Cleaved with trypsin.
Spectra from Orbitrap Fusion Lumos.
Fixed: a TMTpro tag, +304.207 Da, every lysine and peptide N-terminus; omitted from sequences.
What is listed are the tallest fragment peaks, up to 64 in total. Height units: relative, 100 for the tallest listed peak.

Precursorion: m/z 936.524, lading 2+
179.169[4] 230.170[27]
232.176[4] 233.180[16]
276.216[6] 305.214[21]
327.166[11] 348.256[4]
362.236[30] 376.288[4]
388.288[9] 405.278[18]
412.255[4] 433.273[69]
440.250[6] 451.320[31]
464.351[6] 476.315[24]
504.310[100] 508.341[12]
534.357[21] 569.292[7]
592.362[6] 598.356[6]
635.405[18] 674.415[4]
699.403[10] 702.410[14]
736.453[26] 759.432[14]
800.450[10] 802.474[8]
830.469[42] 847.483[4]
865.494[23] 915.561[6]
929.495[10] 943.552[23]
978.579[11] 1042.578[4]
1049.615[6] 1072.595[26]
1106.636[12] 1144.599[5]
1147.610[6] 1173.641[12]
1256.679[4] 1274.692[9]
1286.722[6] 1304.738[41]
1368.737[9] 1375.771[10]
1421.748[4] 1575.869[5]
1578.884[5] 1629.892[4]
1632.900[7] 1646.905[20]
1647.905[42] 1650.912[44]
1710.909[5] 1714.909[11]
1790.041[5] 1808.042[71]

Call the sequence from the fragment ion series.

The precursor m/z of 936.524 at charge 2+ translates to a neutral mass of 1871.033 Da.

The y ions, taken from the C-terminus, build up from water plus a proton (19.018):
y1 451.320: +432.302 = K(+304.21)
y2 598.356: +147.036 = M(+15.99)
y3 699.403: +101.047 = T
y4 800.450: +101.047 = T
y5 929.495: +129.045 = E
y6 1042.578: +113.083 = L/I
y 1368.737: +326.159 = a gap, left open
From the last y ion to the intact peptide (MH+): 503.30 = a gap that fits A + Q, after taking off the terminal +304.21 (order open)

Reading the b ions from the N-terminus, with a proton (1.007) as the start:
b1 362.236: +361.229 = G with the terminal +304.21
b2 433.273: +71.037 = A
b3 504.310: +71.037 = A
b5 702.410: +198.100 = a gap that fits P + T (order open)
b6 759.432: +57.022 = G
b7 830.469: +71.037 = A
b8 943.552: +113.083 = L/I
b9 1072.595: +129.043 = E
b10 1173.641: +101.046 = T
b11 1274.692: +101.051 = T
Beyond the last b ion, up to the whole peptide (MH+, less water): 579.34 = a gap that fits K(+304.21) + M(+15.99) (order open)

That gives GAA<gap 198.100>GALETTM[Oxidation]K; these steps do not settle the rest. I and L are not distinguished.

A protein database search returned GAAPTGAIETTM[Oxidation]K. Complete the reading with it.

198.100 = PT (calculated 198.100)
Calculated mass 1871.032 Da; observed 1871.033 Da.

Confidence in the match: 99%
Peak assignments: 451.320 y1 | 598.356 y2 | 699.403 y3 | 800.450 y4 | 929.495 y5 | 1042.578 y6 | 1368.737 y10 | 362.236 b1 | 433.273 b2 | 504.310 b3 | 702.410 b5 | 759.432 b6 | 830.469 b7 | 943.552 b8 | 1072.595 b9 | 1173.641 b10 | 1274.692 b11 | 534.357 y2-CH4SO | 635.405 y3-CH4SO | 736.453 y4-CH4SO | 865.494 y5-CH4SO | 978.579 y6-CH4SO | 1049.615 y7-CH4SO | 1106.636 y8-CH4SO | 1304.738 y10-CH4SO | 1375.771 y11-CH4SO | 1256.679 b11-H2O | 405.278 a2 | 476.315 a3 | 674.415 a5 | 802.474 a7 | 915.561 a8 | 327.166 int(APTG) | 440.250 int(PTGAI) | 569.292 int(PTGAIE) | 305.214 intact tag